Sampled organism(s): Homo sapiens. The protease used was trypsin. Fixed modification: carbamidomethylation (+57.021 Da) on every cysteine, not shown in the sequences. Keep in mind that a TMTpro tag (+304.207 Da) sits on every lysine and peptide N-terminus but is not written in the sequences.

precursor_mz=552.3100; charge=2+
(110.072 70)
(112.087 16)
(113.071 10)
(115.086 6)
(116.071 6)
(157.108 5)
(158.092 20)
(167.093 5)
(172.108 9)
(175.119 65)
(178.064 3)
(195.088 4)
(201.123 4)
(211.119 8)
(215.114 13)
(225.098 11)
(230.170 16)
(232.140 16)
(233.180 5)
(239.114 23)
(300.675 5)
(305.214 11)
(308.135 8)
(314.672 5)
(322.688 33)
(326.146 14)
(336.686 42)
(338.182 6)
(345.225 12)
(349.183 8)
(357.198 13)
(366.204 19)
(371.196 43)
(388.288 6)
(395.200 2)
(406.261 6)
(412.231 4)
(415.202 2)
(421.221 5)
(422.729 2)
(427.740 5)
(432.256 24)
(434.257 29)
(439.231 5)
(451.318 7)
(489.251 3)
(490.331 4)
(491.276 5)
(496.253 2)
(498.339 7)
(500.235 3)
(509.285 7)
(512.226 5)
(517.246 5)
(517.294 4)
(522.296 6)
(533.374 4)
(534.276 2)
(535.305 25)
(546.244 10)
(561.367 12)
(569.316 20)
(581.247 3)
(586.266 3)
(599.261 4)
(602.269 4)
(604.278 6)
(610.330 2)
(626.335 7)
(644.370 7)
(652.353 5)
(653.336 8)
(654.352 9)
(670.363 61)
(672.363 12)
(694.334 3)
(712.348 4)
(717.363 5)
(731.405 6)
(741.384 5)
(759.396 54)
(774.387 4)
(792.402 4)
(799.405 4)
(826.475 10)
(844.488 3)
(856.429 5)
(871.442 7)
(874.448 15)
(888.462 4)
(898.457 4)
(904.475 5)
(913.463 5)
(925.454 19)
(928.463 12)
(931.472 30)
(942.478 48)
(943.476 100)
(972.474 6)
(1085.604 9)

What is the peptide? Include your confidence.
ETHSIGR, probability 0.99

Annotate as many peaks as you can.
110.072: immonium H; 112.087: immonium R-NH3; 157.108: y1-H2O; 158.092: y1-NH3; 175.119: y1; 201.123: internal SI; 211.119: internal TH-CO; 215.114: y2-NH3; 225.098: internal HS; 232.140: y2; 239.114: internal TH; 305.214: tag ion; 308.135: internal THS-H2O; 326.146: internal THS; 338.182: internal HSI; 345.225: y3; 371.196: b4-H2O++; 406.261: a1; 427.740: b5-H2O++; 432.256: y4; 434.257: b1; 439.231: internal THSI; 517.294: b2-H2O; 535.305: b2; 569.316: y5; 644.370: a3; 652.353: y6-H2O; 653.336: y6-NH3; 654.352: b3-H2O; 670.363: y6; 672.363: b3; 731.405: a4; 741.384: b4-H2O; 759.396: b4

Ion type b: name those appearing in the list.
b1, b2, b3 and b4.

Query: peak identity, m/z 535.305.
The ion observed at m/z 535.305 is b2. It represents the first 2 residues (ET), charge 1+.